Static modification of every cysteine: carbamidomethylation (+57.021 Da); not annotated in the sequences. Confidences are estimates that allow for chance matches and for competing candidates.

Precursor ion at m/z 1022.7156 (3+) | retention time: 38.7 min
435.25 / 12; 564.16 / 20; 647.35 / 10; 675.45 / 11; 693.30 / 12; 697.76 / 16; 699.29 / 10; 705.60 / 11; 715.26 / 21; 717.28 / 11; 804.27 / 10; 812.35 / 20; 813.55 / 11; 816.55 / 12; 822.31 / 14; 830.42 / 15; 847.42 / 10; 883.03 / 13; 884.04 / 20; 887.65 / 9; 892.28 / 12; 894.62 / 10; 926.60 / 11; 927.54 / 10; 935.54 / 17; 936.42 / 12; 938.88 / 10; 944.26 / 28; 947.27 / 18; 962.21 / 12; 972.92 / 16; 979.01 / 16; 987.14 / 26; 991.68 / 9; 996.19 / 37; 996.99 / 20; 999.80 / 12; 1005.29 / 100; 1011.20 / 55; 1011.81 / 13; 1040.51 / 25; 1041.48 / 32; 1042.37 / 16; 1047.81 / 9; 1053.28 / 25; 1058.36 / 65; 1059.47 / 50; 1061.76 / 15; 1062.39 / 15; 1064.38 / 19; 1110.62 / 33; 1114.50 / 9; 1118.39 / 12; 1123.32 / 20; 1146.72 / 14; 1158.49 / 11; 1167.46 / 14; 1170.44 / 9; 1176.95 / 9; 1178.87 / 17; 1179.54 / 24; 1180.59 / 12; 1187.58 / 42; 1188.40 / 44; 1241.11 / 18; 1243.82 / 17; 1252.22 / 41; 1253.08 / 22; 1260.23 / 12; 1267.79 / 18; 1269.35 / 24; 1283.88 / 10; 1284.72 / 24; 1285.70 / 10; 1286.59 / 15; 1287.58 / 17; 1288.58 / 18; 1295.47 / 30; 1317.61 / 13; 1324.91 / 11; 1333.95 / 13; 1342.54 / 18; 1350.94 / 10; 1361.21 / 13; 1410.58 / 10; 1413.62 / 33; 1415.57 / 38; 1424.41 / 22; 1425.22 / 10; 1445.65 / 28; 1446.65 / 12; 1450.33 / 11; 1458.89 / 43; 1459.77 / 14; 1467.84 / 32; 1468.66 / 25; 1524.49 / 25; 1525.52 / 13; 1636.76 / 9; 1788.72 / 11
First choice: ASIEENADNNPEEEDDDDQNEESEQSN
Posterior probability: 99%
Modified residues: none
Chemical formula: C116H172N34O64
Calculated monoisotopic mass: 3065.1250 Da
Error: +0.0 ppm
Cleavages seen: 13 of 26
Species: Borreliella burgdorferi
Measured neutral mass: 3065.125 Da
Residues the ladder does not order: A1-A7, P11-E12, Q19-N20, E24-S26
Peak labels: 564.16 -> y5 | 693.30 -> y6 | 715.26 -> b7 | 804.27 -> y7-H2O | 812.35 -> b8-H2O | 822.31 -> y7 | 830.42 -> b8 | 935.54 -> b17-H2O++ | 944.26 -> b9 or b17++ | 1040.51 -> b10-H2O | 1041.48 -> b10-NH3 | 1042.37 -> b10-NH3 M+1 | 1058.36 -> b10 | 1059.47 -> b10 M+1 | 1064.38 -> y9 | 1179.54 -> y10 | 1180.59 -> y10 M+1 | 1187.58 -> b21++ | 1252.22 -> b22++ | 1284.72 -> b12 | 1285.70 -> b12 M+1 | 1295.47 -> b23++ | 1413.62 -> b13 | 1458.89 -> b26-H2O++ | 1467.84 -> b26++ | 1524.49 -> y13 | 1525.52 -> y13 M+1

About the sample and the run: Sample species: Borreliella burgdorferi. Conditions of this sample: run type: fraction series; strain: B31-5A4; material: cell lysate; medium: BSK-II medium; extract: glycerol gradient 10-40% fraction; fraction: fraction 3. Digestion of the proteins employed trypsin. Instrument = LTQ Orbitrap Velos; fragmentation = CID. Fragments were measured at unit resolution, so match them within 0.5 m/z.